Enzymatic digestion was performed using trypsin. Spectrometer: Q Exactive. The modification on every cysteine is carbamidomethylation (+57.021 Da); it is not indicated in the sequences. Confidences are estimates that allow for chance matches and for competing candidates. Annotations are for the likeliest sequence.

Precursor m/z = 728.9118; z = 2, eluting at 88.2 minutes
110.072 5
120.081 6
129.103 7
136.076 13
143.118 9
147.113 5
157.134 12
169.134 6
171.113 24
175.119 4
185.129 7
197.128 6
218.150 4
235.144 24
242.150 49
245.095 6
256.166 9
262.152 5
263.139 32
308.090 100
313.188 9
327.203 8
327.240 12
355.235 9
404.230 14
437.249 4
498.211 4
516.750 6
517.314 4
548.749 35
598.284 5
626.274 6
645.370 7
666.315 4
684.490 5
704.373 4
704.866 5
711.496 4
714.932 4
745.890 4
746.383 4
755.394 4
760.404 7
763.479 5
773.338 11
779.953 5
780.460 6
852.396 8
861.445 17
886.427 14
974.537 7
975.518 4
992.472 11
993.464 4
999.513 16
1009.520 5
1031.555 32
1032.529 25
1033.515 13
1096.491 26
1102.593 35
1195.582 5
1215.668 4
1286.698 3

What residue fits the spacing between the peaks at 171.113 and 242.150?
A residue mass of 71.037, that of alanine (A), matches the observed gap of 71.037.

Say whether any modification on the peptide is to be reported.
No reportable modification.

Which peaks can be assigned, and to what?
242.150 b(3), 1102.593 y(11), 1031.555 y(10), 171.113 b(2), 861.445 y(8), 404.230 y(3), 327.240 a(4), 256.166 int. AAI, 355.235 b(4), 313.188 int. AIAG, 143.118 a(2), 327.203 int. AAIA, 760.404 y(7), 129.103 y(1)-H2O, 974.537 y(9), 645.370 y(6), 147.113 y(1), 218.150 y(2), 1215.668 y(12), 517.314 y(4), 1286.698 y(13)

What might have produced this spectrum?
VAAIAGLTDGAIWAK
Confidence in the match: secure, 99%
Probably co-isolated: KYEELQSNPVLLFQCYR [z=3] - 175.119 y(1), 498.211 y(3), 626.274 y(4), 773.338 y(5), 886.427 y(6), 992.472 b(8), 999.513 y(7)